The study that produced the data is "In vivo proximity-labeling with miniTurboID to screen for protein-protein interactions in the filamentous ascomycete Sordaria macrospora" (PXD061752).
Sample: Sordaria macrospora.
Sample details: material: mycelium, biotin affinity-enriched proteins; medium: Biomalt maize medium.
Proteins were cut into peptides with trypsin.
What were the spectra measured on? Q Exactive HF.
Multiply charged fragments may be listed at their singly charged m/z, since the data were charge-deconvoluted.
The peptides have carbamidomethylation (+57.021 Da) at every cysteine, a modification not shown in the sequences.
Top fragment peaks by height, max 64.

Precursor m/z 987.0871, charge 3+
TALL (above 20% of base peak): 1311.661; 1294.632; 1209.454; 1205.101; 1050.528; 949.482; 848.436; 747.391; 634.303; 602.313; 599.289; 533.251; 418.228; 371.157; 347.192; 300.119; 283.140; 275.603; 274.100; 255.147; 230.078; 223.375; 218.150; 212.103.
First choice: TGDGCDKDTCVIDNDNETTTITDAEAK
Reliability: very likely
Formula: C115H187N33O54S2
Calculated mass: 2958.2343 Da
Intensity explained: 54%
Backbone bonds with an ion: 11 of 26
Protein: 5'-nucleotidase (SMACR_07294, A0A8S8ZNS7)
Position in protein: 562-588
Protein's organism: Sordaria macrospora
Ions assigned: 218.15 y2; 347.19 y3; 418.23 y4; 533.25 y5; 634.30 y6; 747.39 y7; 848.44 y8; 949.48 y9; 1050.53 y10; 274.10 b3; 1209.45 b11; 230.08 int(DN)